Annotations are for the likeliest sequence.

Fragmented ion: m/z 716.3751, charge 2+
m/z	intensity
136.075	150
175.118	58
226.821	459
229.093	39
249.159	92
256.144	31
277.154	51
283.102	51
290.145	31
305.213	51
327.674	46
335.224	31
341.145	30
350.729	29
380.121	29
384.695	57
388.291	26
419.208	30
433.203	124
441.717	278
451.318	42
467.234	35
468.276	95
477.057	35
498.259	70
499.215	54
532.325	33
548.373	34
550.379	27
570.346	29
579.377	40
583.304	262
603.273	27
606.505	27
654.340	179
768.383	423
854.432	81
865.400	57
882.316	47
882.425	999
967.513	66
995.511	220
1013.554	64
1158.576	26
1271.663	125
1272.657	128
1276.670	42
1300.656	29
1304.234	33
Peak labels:
ion	m/z
b(1) +[TMTpro]-Y	468.276
b(2) +D	583.304
b(3) +A	654.340
b(4) +N	768.383
b(5) +N	882.425
b(6) +I	995.511
b(7) +Y	1158.576
b(8) +L	1271.663
b(5)-NH3	865.400
a(5)	854.432
a(6)	967.513
int NN	229.093
int IY-CO	249.159
int IY	277.154
imm Y	136.075
intact tag	305.213
b(8) M+1	1272.657
Ranked matches:
  [TMTpro]-YDANNIYLAA | 99%
Modifications: a TMTpro tag on the N-terminus
Molecular formula: C59[13C]7H99N13[15N]2O20
Calculated monoisotopic mass: 1430.7366 Da
Mass error: -0.7 ppm
Explained intensity: 61%
Cleavages seen: 8 of 9
Peptide ends: one end was not made by the enzyme
Order taken from the database: none

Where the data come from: The protein sample was treated with trypsin for digestion. Instrument: Orbitrap Fusion Lumos.